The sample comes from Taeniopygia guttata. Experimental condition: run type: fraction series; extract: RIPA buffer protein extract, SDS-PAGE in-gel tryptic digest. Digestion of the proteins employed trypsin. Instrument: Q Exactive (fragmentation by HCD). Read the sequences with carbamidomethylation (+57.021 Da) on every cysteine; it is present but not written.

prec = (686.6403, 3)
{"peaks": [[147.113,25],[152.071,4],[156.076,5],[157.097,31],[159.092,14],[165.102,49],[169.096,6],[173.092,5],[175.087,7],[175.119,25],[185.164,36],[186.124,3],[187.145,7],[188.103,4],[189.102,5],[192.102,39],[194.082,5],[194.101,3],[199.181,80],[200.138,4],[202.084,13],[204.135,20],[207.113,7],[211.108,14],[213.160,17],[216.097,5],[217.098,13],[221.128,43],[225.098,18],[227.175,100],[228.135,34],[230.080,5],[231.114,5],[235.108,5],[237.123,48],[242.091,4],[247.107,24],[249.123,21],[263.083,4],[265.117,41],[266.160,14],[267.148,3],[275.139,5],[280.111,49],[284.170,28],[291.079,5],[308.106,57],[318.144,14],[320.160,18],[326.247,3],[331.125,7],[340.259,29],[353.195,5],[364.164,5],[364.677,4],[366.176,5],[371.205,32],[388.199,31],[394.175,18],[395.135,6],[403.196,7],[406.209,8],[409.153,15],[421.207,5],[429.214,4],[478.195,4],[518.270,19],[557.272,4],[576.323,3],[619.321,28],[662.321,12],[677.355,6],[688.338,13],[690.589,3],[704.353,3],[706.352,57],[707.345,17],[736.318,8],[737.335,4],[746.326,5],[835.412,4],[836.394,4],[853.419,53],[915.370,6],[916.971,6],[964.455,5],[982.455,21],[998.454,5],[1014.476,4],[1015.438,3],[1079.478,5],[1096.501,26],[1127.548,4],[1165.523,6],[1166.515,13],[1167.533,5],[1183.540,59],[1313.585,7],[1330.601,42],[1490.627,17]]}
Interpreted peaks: y1 +K at 147.113; y2 +H at 284.170; y3 +S at 371.205; y4 +F at 518.270; y5 +T at 619.321; y6 +S at 706.352; y7 +F at 853.419; y8 +E at 982.455; y9 +N at 1096.501; y10 +S at 1183.540; y11 +F at 1330.601; y12 +C at 1490.627; b2 +GV at 157.097; b3 +Y at 320.160; b4 +T at 421.207; y2-H2O at 266.160; y2-NH3 at 267.148; y3-H2O at 353.195; y6-H2O at 688.338; y7-H2O at 835.412; y7-NH3 at 836.394; y8-H2O at 964.455; y9-NH3 at 1079.478; y10-H2O at 1165.523; y10-NH3 at 1166.515; y11-NH3 at 1313.585; b4-H2O at 403.196; internal SNE at 331.125; internal CFS at 395.135; internal TFC at 409.153; internal FSNE at 478.195
Peptide: GVYTFCFSNEFSTFSHK
ID confidence: secure, 99%
PTMs: only the fixed ones
Precursor error: +0.1 ppm
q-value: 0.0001
Observed mass: 2056.899 Da
Order not fixed by the main ion series: G1-V2